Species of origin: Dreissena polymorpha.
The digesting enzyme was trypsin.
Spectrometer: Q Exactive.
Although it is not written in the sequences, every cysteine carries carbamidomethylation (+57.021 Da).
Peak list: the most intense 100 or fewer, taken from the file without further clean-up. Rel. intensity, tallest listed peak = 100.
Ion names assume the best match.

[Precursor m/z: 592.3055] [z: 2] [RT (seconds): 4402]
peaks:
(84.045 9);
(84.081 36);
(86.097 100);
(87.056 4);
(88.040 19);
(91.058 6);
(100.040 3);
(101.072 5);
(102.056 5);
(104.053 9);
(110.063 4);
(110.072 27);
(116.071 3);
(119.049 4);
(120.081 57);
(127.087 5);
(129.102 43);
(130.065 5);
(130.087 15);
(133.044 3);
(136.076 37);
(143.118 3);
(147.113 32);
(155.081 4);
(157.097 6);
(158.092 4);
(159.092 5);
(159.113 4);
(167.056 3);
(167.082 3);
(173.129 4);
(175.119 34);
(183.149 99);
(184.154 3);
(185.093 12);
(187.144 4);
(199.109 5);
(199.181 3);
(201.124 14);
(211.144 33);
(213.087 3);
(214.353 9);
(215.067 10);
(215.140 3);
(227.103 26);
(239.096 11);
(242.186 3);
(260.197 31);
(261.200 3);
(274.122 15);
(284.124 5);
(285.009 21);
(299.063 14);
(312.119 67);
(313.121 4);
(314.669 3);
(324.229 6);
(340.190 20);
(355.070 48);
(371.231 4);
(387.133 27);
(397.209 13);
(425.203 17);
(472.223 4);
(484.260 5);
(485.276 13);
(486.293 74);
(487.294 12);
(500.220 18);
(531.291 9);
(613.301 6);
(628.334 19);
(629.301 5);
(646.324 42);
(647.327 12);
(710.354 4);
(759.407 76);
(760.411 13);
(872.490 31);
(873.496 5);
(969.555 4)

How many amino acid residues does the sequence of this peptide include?
10 amino acid residues.

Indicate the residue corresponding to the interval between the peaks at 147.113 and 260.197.
With a residue mass of 113.084, leucine or isoleucine (L/I) matches the gap of 113.084.

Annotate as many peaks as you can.
ion	m/z
y1	147.113
y2	260.197
y4	486.293
y5	646.324
y6	759.407
y7	872.490
y8^2	485.276
b1	100.040
b2	215.067
b3	312.119
b4	425.203
y1-H2O	129.102
y1-NH3	130.087
y2-H2O	242.186
y3-H2O	371.231
y5-NH3	629.301
a3	284.124
a4	397.209
int(PIL)	324.229
int(PEI)	340.190
int(CPE)	387.133
int(PILC)	484.260
int(LCPE)	500.220
int(PILCPE)	710.354
immonium E-H2O	84.045
immonium K-NH3	84.081
immonium L/I	86.097
immonium D	88.040
immonium E	102.056
immonium C(cam)	133.044
y2 isotope	261.200
b3 isotope	313.121
y4 isotope	487.294
y5 isotope	647.327
y6 isotope	760.411
y7 isotope	873.496

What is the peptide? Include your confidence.
[Acetyl]-GDPILCPEIK (confidence 0.99)

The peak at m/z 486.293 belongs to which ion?
m/z 486.293 is due to y4, that is, the last 4 residues (PEIK), charge 1+.

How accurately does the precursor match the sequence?
Against the calculated m/z of 592.3050, the error is +0.8 ppm.